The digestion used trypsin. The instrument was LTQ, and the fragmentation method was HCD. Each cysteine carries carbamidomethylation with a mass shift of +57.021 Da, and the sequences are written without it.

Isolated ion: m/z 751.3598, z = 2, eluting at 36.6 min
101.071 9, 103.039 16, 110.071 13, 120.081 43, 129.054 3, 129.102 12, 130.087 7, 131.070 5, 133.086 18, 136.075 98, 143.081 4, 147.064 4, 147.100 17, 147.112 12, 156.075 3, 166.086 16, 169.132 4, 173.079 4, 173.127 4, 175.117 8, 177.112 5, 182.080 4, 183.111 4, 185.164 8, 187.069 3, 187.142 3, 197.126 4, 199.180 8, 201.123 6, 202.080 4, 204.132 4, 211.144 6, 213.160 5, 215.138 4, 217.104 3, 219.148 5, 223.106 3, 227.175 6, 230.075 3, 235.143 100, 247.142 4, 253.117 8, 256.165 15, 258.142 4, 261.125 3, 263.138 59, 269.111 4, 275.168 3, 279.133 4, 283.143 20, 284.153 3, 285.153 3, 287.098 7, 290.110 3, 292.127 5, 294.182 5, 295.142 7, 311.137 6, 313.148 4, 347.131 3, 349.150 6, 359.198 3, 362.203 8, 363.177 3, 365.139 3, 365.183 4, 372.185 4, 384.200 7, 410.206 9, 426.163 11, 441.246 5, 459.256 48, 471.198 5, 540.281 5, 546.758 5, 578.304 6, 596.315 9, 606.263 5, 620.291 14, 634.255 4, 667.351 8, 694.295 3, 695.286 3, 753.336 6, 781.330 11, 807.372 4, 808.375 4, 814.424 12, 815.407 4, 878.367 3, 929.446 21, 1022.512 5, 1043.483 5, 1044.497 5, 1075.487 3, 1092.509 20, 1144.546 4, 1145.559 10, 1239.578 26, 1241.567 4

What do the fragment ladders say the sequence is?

Converting the precursor at m/z 751.3598 (2+) to neutral mass gives 1500.705 Da.

y series from the C-terminal end, starting value H2O + H+ (19.018):
y1 147.112: +128.094 = K
y2 275.168: +128.056 = Q
y3 362.203: +87.035 = S
y4 459.256: +97.053 = P
y5 596.315: +137.059 = H
y6 667.351: +71.036 = A
y7 814.424: +147.073 = F
y8 929.446: +115.022 = D
y9 1092.509: +163.063 = Y
y10 1239.578: +147.069 = F
Delta (MH+ - last y): 262.13 = a mass that would fit V + Y

b ladder, read from the N-terminal end, beginning with a proton (1.007):
b2 263.138: +262.131 = a mass that would fit V + Y
b3 410.206: +147.068 = F

These singly charged ions give only part of the sequence: [gap 262.131]FYDFAHPSQK.

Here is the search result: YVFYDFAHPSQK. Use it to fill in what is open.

The gap of 262.131 is YV, calculated 262.132.
Calculated mass 1500.704 Da; observed 1500.705 Da.

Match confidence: 99%
Marked peaks: 147.112 [y1]; 275.168 [y2]; 362.203 [y3]; 459.256 [y4]; 596.315 [y5]; 667.351 [y6]; 814.424 [y7]; 929.446 [y8]; 1092.509 [y9]; 546.758 [y9++]; 1239.578 [y10]; 620.291 [y10++]; 263.138 [b2]; 410.206 [b3]; 129.102 [y1-H2O]; 130.087 [y1-NH3]; 258.142 [y2-NH3]; 441.246 [y4-H2O]; 578.304 [y5-H2O]; 1075.487 [y9-NH3]; 235.143 [a2]; 219.148 [int(VF-CO)]; 247.142 [int(VF)]; 283.143 [int(FY-CO)]; 295.142 [int(PSQ-H2O)]; 311.137 [int(FY)]; 313.148 [int(PSQ)]; 426.163 [int(FYD)]; 471.198 [int(DFAH)]; 101.071 [imm(Q)]; 110.071 [imm(H)]; 120.081 [imm(F)]; 136.075 [imm(Y)]